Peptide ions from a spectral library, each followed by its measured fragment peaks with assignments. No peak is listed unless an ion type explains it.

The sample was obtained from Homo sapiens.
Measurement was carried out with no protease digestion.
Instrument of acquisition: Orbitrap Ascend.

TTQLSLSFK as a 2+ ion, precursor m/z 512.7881
120.081 16 Imm-F
129.102 13 y1-H2O
130.086 24 y1-NH3
147.113 5 y1
175.108 27 a2
185.092 9 b2-H2O
203.103 15 b2
230.114 5 TQ internal
294.181 9 y2
313.152 7 b3-H2O
381.213 16 y3
494.300 9 y4
581.329 49 y5
694.413 66 y6
804.463 40 y7-H2O
805.446 46 y7-NH3
822.472 100 y7
923.518 6 y8
Confidence: 99%

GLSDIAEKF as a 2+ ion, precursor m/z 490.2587
120.081 23 Imm-F
143.118 64 a2
166.087 10 y1
171.113 9 b2
240.135 20 b3-H2O
258.145 8 b3
294.181 23 y2
316.151 7 LSD internal
329.183 7 AEK internal
373.173 8 b4
387.187 5 SDIA internal
423.224 8 y3
468.245 5 b5-H2O
494.262 28 y4
607.344 21 y5
722.372 26 y6
809.405 100 y7
Confidence: 99%

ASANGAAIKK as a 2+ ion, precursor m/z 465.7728
129.102 23 y1-H2O
130.087 8 y1-NH3
141.066 4 b2-H2O
147.113 8 y1
159.077 13 b2
212.103 7 b3-H2O
275.208 17 y2
351.221 7 y7++
386.737 20 y8++
421.249 7 y9-H2O++
421.742 11 y9-NH3++
459.328 10 y4
526.225 6 b7-NH3
530.367 6 y5
587.388 33 y6
684.404 16 y7-NH3
701.432 66 y7
755.444 22 y8-NH3
772.470 63 y8
842.478 9 y9-NH3
859.503 52 y9
930.535 100 prec
Confidence: 99%